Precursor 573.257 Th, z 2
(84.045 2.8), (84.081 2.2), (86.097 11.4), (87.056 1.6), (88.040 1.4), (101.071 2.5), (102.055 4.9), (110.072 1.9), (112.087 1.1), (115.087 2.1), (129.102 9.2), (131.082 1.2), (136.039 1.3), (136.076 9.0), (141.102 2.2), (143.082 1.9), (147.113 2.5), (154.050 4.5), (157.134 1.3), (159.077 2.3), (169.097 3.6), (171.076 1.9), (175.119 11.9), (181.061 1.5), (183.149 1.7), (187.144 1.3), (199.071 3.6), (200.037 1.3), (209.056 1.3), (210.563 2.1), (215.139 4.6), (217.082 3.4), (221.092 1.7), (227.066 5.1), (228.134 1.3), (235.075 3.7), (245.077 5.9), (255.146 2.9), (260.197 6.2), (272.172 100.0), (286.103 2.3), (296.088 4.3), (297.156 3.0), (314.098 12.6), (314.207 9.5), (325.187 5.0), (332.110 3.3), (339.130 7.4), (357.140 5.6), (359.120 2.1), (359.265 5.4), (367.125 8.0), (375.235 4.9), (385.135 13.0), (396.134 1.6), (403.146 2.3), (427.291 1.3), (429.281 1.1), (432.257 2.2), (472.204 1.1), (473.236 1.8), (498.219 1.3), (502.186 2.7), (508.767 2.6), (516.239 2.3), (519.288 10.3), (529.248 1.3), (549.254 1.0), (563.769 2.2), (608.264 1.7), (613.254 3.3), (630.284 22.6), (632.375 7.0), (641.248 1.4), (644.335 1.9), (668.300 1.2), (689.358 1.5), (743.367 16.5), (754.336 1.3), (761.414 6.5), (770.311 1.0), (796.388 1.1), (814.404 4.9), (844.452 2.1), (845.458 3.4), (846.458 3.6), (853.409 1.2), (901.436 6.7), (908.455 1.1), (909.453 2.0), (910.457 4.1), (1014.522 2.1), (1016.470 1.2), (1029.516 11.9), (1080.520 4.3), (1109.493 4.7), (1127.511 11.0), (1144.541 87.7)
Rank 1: EDSALNEDPR
How sure: 99%
Other possibilities: none in contention
Modifications: none
Formula: C45H72N14O21
Share of listed intensity explained: 40%
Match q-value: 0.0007
From protein: Putative Surface associated S-layer protein (NCAV_0187, A0A2K5AP30)
Termini: one end was not made by the enzyme
Residues whose order the peaks leave open: L5-D8
Identified fragments:
m/z 84.045: E-H2O immonium
m/z 86.097: L/I immonium
m/z 87.056: N immonium
m/z 88.040: D immonium
m/z 102.055: a1+
m/z 112.087: R-NH3 immonium
m/z 131.082: int. SA-CO
m/z 159.077: int. SA
m/z 175.119: y1+
m/z 217.082: a2+
m/z 227.066: b2-H2O+
m/z 228.134: int. LN
m/z 245.077: b2+
m/z 255.146: y2-NH3+
m/z 272.172: y2+
m/z 314.098: b3-H2O+
m/z 332.110: b3+
m/z 359.120: int. NED
m/z 385.135: b4-H2O+
m/z 403.146: b4+
m/z 472.204: int. LNED
m/z 498.219: b5-H2O+
m/z 613.254: b6-NH3+
m/z 743.367: y6+
m/z 796.388: y7-H2O+
m/z 814.404: y7+
m/z 901.436: y8+
m/z 1016.470: y9+

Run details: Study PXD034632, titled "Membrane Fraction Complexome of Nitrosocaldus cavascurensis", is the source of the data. The biological source of the sample is Candidatus Nitrosocaldus cavascurensis. Experimental condition: material: cell membrane fraction; medium: freshwater medium with 1 mM ammonium chloride and 1 mM pyruvate; setting: bioreactor batch culture at 68 °C, pH 7.0; extract: n-dodecyl-beta-D-maltoside solubilized membrane proteins, blue-native PAGE gel bands. Proteolytic enzyme: trypsin. Instrument for these spectra: Q Exactive HF. The peak lists were processed by MaxQuant, which moves fragments of known charge to their 1+ m/z.